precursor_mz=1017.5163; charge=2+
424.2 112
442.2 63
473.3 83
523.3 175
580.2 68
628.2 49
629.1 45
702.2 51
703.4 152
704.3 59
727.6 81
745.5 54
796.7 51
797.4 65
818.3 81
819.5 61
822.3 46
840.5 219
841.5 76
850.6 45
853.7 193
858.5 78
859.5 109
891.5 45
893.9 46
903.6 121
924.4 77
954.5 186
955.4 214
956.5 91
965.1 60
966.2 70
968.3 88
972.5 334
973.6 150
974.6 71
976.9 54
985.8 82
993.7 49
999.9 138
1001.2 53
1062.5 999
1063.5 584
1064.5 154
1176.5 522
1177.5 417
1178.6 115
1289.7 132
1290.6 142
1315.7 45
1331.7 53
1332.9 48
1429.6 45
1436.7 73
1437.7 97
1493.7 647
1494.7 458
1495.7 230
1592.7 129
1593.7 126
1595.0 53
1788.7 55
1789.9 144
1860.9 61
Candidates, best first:
1. TGAVLVGM[+15.9949]LNPFDDDNIAR - 85%
Modifications: oxidation on M8
Molecular formula: C87H140N24O30S
Monoisotopic mass: 2032.9888 Da
Share of listed intensity explained: 70%
Backbone bonds with an ion: 11 of 18
Measured neutral mass: 2033.018 Da
Fragment ions:
424.2	b5-H2O
442.2	b5
473.3	y4
523.3	b6-H2O
703.4	y6
704.3	y6 M+1
745.5	b8
818.3	y7
840.5	b9-H2O
853.7	y15++
858.5	b9
954.5	b10-H2O
955.4	b10-NH3
956.5	b10-NH3 M+1
972.5	b10
973.6	b10 M+1
1062.5	y9
1063.5	y9 M+1
1176.5	y10
1177.5	y10 M+1
1289.7	y11
1331.7	b13
1332.9	b13 M+1
1429.6	b14-NH3
1436.7	y12
1493.7	y13
1494.7	y13 M+1
1592.7	y14
1593.7	y14 M+1
1788.7	b17

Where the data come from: Recorded for this sample: organism: Azotobacter chroococcum; strain: NCIMB 8003; material: cells. Cleaved with trypsin. The measurements used Orbitrap Fusion as the mass spectrometer and CID for fragmentation. Expect fragment mass errors of up to 0.5 m/z.